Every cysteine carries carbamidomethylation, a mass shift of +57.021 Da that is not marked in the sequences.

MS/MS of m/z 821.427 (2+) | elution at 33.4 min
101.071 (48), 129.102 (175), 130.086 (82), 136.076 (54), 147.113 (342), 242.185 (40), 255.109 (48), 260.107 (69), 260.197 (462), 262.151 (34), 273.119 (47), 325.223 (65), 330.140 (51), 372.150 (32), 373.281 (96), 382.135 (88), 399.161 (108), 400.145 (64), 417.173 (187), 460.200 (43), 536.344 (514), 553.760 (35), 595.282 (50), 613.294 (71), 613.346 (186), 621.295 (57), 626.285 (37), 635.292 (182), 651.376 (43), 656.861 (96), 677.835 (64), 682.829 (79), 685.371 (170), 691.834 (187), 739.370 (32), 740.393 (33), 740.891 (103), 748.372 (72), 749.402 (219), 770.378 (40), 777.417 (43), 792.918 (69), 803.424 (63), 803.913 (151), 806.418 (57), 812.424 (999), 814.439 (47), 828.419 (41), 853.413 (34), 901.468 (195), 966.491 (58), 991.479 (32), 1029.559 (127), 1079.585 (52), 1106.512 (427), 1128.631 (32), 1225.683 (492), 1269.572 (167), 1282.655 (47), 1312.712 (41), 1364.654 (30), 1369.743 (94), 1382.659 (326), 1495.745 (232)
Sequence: GSQGSPVKSYDYLLK
Reliability: very strong, 99%
Modifications: none
Chemical formula: C74H116N18O24
Calculated mass: 1640.8410 Da
Measured neutral mass: 1640.839 Da
Order not fixed by the main ion series: none
What each peak is:
101.071 48 Imm-Q
129.102 175 y1-H2O
130.086 82 y1-NH3
136.076 54 Imm-Y
147.113 342 y1
242.185 40 y2-H2O
255.109 48 b3-H2O
260.107 69 ?
260.197 462 y2
262.151 34 ?
273.119 47 b3
325.223 65 PVK internal
330.140 51 b4
372.150 32 ?
373.281 96 y3
382.135 88 ?
399.161 108 b5-H2O
400.145 64 b5-NH3
417.173 187 b5
460.200 43 ?
536.344 514 y4
553.760 35 b11^2
595.282 50 b7-H2O
613.294 71 b7
613.346 186 y10^2
621.295 57 ?
626.285 37 b12-H2O^2
635.292 182 b12^2
651.376 43 y5
656.861 96 y11^2
677.835 64 ?
682.829 79 b13-H2O^2
685.371 170 y12^2
691.834 187 b13^2
739.370 32 b14-H2O^2
740.393 33 y13-H2O^2
740.891 103 y13-NH3^2
748.372 72 b14^2
749.402 219 y13^2
770.378 40 ?
777.417 43 ?
792.918 69 y14^2
803.424 63 ?
803.913 151 ?
806.418 57 ?
812.424 999 p-H2O^2
814.439 47 y6
828.419 41 b9
853.413 34 ?
901.468 195 y7
966.491 58 ?
991.479 32 b10
1029.559 127 y8
1079.585 52 ?
1106.512 427 b11
1128.631 32 y9
1225.683 492 y10
1269.572 167 b12
1282.655 47 ?
1312.712 41 y11
1364.654 30 b13-H2O
1369.743 94 y12
1382.659 326 b13
1495.745 232 b14

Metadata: The sample: run type: standard. Precursor fragmentation: HCD. No biological sample was used; the peptides were synthesised.